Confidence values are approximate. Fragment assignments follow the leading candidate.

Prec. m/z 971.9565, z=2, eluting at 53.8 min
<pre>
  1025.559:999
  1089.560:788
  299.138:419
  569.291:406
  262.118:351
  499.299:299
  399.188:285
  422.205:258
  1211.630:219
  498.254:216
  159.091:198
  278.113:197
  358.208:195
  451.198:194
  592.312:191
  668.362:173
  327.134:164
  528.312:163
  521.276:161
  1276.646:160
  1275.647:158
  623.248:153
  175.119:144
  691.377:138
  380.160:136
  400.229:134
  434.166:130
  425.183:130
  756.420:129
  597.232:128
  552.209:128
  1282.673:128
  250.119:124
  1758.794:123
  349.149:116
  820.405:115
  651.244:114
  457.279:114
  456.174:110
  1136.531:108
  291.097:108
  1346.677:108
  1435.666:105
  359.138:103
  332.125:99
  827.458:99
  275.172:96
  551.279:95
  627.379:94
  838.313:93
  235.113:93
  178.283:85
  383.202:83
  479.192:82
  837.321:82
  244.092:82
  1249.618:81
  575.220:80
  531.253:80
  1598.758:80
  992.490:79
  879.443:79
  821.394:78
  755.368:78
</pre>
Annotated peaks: {"y3": 275.172, "y4": 422.205, "y5": 521.276, "y6": 592.312, "y7": 691.377, "y11": 1089.560, "y12": 1275.647, "y13": 1346.677, "y14^2": 755.368, "b4": 434.166, "b5": 597.232, "y4-CH4SO": 358.208, "y5-CH4SO": 457.279, "y6-CH4SO": 528.312, "y7-CH4SO": 627.379, "y8-CH4SO": 756.420, "y9-CH4SO": 827.458, "y11-CH4SO": 1025.559, "y13-CH4SO": 1282.673, "b6-NH3": 651.244, "b7-NH3": 837.321, "int. NYA": 349.149, "int. PTAE": 399.188, "int. FNY": 425.183, "int. PTAEV": 498.254, "int. PTAEVA": 569.291, "immonium W": 159.091, "y12 M+1": 1276.646}
Sequences that fit:
  GDFNYAWPTAEVAVM(ox)GAK - very strong, 99%
Modified residues: oxidation on M15 | Elemental formula: C88H127N21O27S | Calculated mass: 1941.8931 Da | Precursor error: +2.8 ppm

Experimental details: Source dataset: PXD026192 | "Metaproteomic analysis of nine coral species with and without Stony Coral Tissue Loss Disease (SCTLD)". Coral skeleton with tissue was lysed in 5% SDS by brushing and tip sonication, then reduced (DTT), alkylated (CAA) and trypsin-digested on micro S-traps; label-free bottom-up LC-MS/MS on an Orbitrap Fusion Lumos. Recorded for this sample: organism: Meandrina meandrites; material: coral nubbin (tissue with skeleton). Digestion was done with trypsin. Data acquired on Orbitrap Fusion Lumos.